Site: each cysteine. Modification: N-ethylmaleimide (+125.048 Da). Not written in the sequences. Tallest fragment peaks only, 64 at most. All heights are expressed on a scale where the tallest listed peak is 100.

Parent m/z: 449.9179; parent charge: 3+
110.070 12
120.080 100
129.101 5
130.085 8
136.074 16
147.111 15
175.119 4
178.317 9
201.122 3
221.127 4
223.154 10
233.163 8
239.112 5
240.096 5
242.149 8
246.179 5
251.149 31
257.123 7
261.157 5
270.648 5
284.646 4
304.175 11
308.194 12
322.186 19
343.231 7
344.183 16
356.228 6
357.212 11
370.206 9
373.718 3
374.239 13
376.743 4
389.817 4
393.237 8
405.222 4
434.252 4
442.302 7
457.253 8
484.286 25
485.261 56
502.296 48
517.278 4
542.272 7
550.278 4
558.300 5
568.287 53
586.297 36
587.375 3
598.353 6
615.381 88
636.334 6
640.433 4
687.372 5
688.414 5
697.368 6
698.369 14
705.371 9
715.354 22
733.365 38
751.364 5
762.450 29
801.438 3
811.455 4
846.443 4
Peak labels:
120.080 → Imm-F
615.381 → y5
568.287 → b5-H2O
502.296 → y4
733.365 → b6
586.297 → b5
251.149 → b2
762.450 → y6
484.286 → y4-H2O
715.354 → b6-H2O
322.186 → b3
136.074 → Imm-Y
147.111 → y1
374.239 → y3
308.194 → y5²⁺
110.070 → Imm-H
304.175 → b3-H2O
357.212 → y3-NH3
223.154 → a2
370.206 → int LQQ
705.371 → a6
130.085 → y1-NH3
242.149 → int LQ
233.163 → int FL-CO
257.123 → int QQ
598.353 → y5-NH3
356.228 → y3-H2O
558.300 → a5
246.179 → y2
261.157 → int FL
129.101 → y1-H2O
284.646 → b5-H2O²⁺
846.443 → b7
517.278 → int FLQQ
Sequences that fit:
1. HLAYTFLQQVK	0.99
Monoisotopic mass: 1346.7347 Da
Explained intensity: 75%
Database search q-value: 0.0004
Protein: Exportin-T (FGENESH: predicted gene_15.149, A0A0K3CQM6)
Taxon: Rhodotorula toruloides
Observed mass: 1346.732 Da
Residues the ladder does not order: H1-L2, Y4-T5

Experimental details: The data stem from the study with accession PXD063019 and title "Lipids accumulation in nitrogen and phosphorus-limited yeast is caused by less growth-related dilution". Organisms in this study: Yarrowia lipolytica and Rhodotorula toruloides. Conditions of this sample: strain: IFO0880; material: cells; method: label-free data-dependent acquisition, Orbitrap Fusion Lumos. Proteins were proteolysed with trypsin. The method of fragmentation was HCD.